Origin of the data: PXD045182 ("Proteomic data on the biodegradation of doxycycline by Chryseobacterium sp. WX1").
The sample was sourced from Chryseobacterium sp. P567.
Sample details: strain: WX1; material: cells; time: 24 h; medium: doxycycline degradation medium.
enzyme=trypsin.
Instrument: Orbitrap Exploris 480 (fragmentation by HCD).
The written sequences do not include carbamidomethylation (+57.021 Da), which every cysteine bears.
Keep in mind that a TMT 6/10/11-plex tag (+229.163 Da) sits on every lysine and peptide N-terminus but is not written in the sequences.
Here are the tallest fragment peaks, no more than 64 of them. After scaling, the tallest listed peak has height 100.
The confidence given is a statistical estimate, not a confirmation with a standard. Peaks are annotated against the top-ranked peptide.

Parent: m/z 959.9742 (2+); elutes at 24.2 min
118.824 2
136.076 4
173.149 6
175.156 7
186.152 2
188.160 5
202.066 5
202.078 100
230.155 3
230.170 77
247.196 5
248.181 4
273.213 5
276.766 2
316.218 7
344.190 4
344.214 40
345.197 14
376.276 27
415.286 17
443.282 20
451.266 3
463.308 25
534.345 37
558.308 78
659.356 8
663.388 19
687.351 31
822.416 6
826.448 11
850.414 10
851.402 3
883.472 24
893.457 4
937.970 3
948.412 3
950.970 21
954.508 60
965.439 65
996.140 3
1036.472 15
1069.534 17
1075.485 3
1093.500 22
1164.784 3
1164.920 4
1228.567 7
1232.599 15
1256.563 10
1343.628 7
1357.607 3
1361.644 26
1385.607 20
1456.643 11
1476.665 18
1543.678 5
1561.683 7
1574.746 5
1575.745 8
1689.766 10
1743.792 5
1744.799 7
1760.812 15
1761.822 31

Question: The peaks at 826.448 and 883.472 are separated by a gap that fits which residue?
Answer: A residue mass of 57.021, that of glycine (G), matches the observed gap of 57.024.

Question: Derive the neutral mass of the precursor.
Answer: 1917.934 Da, found by subtracting 1.00728 from the m/z and multiplying the difference by 2.

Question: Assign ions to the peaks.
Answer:
* 376.28 = y1 +K
* 463.31 = y2 +S
* 534.35 = y3 +A
* 663.39 = y4 +E
* 826.45 = y5 +Y
* 883.47 = y6 +G
* 954.51 = y7 +A
* 1069.53 = y8 +N(deam)
* 1232.60 = y9 +Y
* 1361.64 = y10 +E
* 1476.67 = y11 +D
* 1575.75 = y12 +V
* 344.21 = b1 +N
* 443.28 = b2 +V
* 558.31 = b3 +D
* 687.35 = b4 +E
* 850.41 = b5 +Y
* 965.44 = b6 +N(deam)
* 1036.47 = b7 +A
* 1093.50 = b8 +G
* 1256.56 = b9 +Y
* 1385.61 = b10 +E
* 1456.64 = b11 +A
* 1543.68 = b12 +S
* 1343.63 = y10-18
* 948.41 = b6-17
* 1075.49 = b8-18
* 316.22 = a1
* 415.29 = a2
* 659.36 = a4
* 822.42 = a5
* 1228.57 = a9
* 1357.61 = a10
* 950.97 = prec-18^2+
* 136.08 = Y immonium
* 230.17 = cleaved tag

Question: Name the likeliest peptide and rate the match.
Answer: NVDEYN(deam)AGYEASK
Chance of being right: 0.99

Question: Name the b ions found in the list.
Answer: b1, b2, b3, b4, b5, b6, b7, b8, b9, b10, b11 and b12.

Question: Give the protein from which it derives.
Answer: Cytochrome c (EU348_18240, A0A411DRL5, Chryseobacterium indologenes), residues 94 to 106.

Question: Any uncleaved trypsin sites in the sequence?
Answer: No missed sites.